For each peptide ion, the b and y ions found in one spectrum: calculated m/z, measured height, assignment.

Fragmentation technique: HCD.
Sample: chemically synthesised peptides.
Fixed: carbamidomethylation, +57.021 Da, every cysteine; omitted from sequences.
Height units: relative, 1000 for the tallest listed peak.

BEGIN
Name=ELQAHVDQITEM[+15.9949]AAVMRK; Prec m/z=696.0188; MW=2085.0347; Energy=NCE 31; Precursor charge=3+
#m/e,Height,assignment
147.113,280,y1
243.134,160,b2
371.193,160,b3
411.720,80,y7^2
434.254,320,y3
442.230,80,b4
461.225,120,b8^2
526.765,160,y9^2
533.323,360,y4
579.289,160,b5
604.360,760,y5
675.397,760,y6
793.384,440,b7
822.432,600,y7
822.913,280,y14^2
858.432,120,y15^2
921.442,1000,b8
922.461,520,y16^2
951.475,400,y8
1034.526,600,b9
1052.523,520,y9
1264.617,120,b11
END

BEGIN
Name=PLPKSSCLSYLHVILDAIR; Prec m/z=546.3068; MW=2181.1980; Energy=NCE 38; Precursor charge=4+
#m/e,Height,assignment
175.119,240,y1
211.144,250,b2
288.203,40,y2
359.240,540,y3
461.908,20,b12^3
468.785,190,y8^2
474.267,200,y4
485.755,20,b9^2
525.327,40,y9^2
570.320,20,b15^3
606.859,20,y10^2
625.677,30,y16^3
650.375,70,y11^2
658.028,50,y17^3
700.435,1000,y6
706.917,30,y12^2
770.387,30,b7
786.932,30,y13^2
799.504,700,y7
830.448,50,y14^2
873.964,130,y15^2
936.562,470,y8
938.011,70,y16^2
970.503,40,b9
1049.647,140,y9
1133.566,30,b10
1212.710,70,y10
1246.650,20,b11
1299.742,100,y11
1412.826,30,y12
END

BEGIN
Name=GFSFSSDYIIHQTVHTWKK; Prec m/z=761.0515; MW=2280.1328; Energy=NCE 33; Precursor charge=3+
#m/e,Height,assignment
147.113,409,y1
205.097,750,b2
275.208,318,y2
292.129,568,b3
461.287,318,y3
562.335,341,y4
582.817,364,y9^2
639.359,205,y10^2
699.394,477,y5
777.433,250,y12^2
878.462,386,y14^2
899.510,341,y7
921.979,1000,y15^2
995.513,386,y16^2
1027.568,455,y8
1039.029,545,y17^2
1164.627,659,y9
1277.711,636,y10
END

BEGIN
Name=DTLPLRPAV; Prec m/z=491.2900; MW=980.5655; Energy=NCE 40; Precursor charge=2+
#m/e,Height,assignment
118.086,20,y1
217.082,210,b2
286.176,100,y3
326.711,290,y6^2
442.277,90,y4
555.361,200,y5
652.414,1000,y6
765.498,70,y7
END

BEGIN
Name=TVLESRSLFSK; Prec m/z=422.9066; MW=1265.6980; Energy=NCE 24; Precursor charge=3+
#m/e,Height,assignment
147.113,20,y1
201.123,110,b2
234.145,20,y2
412.735,60,y7^2
477.256,70,y8^2
533.798,1000,y9^2
583.332,90,y10^2
END